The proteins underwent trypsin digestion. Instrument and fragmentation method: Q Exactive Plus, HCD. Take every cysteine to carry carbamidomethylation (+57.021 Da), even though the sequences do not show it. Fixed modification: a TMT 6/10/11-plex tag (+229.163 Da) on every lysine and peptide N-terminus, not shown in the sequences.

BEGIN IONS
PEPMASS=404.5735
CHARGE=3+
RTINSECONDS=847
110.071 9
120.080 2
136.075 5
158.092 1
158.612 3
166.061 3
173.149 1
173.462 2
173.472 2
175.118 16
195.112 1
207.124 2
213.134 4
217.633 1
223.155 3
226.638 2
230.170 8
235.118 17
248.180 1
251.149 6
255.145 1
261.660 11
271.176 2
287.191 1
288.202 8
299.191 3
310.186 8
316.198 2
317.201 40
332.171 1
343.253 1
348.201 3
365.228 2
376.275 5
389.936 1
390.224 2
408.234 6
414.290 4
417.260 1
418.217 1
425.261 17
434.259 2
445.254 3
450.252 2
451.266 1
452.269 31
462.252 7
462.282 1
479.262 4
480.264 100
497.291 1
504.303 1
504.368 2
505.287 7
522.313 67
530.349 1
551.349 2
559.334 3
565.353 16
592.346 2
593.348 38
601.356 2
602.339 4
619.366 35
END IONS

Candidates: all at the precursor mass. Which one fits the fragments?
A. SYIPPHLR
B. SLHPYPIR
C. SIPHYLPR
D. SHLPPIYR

Option A. Series b and y, matched ions: 11 for A, 3 for B, 2 for C and 3 for D.

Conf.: 99%
Annotated peaks: 480.264 b2, 522.313 y4, 317.201 b1, 593.348 b3, 619.366 y5, 452.269 a2, 235.118 internal PH, 425.261 y3, 175.118 y1, 565.353 a3, 261.660 y4^2, 110.071 imm(H), 230.170 cleaved tag, 288.202 y2, 310.186 y5^2, 462.252 b2-H2O, 505.287 y4-NH3, 408.234 y3-NH3, 251.149 internal HL, 136.075 imm(Y), 213.134 y3^2, 602.339 y5-NH3, 223.155 internal HL-CO, 348.201 internal PHL, 445.254 internal IPPH, 207.124 internal PH-CO, 271.176 y2-NH3, 158.092 y1-NH3, 332.171 internal PPH, 504.303 y4-H2O, 195.112 internal PP